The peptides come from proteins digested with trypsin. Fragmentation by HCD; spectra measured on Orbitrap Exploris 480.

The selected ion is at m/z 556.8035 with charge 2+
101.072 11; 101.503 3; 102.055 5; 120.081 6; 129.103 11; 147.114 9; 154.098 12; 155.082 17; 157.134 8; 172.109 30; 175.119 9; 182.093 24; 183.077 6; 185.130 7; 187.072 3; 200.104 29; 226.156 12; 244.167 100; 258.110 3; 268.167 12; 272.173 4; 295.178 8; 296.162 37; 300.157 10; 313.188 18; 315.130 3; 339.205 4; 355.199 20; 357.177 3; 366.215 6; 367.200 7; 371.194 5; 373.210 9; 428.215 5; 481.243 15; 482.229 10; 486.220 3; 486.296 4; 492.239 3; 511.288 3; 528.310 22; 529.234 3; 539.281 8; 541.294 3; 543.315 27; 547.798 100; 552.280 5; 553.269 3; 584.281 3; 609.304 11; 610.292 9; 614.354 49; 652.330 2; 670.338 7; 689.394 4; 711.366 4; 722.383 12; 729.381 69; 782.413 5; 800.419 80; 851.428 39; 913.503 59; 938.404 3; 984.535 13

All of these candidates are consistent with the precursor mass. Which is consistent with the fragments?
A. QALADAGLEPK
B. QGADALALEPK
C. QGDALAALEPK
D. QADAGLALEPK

Final answer: A, QALADAGLEPK. Count the b and y ions that match: 12 for A, 5 for B, 5 for C and 8 for D.

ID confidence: 99%
Labelled peaks:
ion	m/z
y1	147.114
y2	244.167
y3	373.210
y4	486.296
y5	543.315
y6	614.354
y7	729.381
y8	800.419
y9	913.503
y10	984.535
b2	200.104
b3	313.188
y1-H2O	129.103
y2-H2O	226.156
y3-H2O	355.199
y7-H2O	711.366
y8-H2O	782.413
b2-H2O	182.093
b2-NH3	183.077
b3-H2O	295.178
b3-NH3	296.162
b4-H2O	366.215
b4-NH3	367.200
b5-H2O	481.243
b5-NH3	482.229
b6-H2O	552.280
b6-NH3	553.269
b7-H2O	609.304
b7-NH3	610.292
b8-H2O	722.383
b9-H2O	851.428
a1	101.072
a2	172.109
precursor-H2O++	547.798
internal-AL-CO	157.134
internal-AL	185.130
internal-AD	187.072
internal-ADA	258.110
internal-LAD	300.157
internal-ADAG	315.130
internal-DAGL	357.177
internal-ALAD	371.194
immonium E	102.055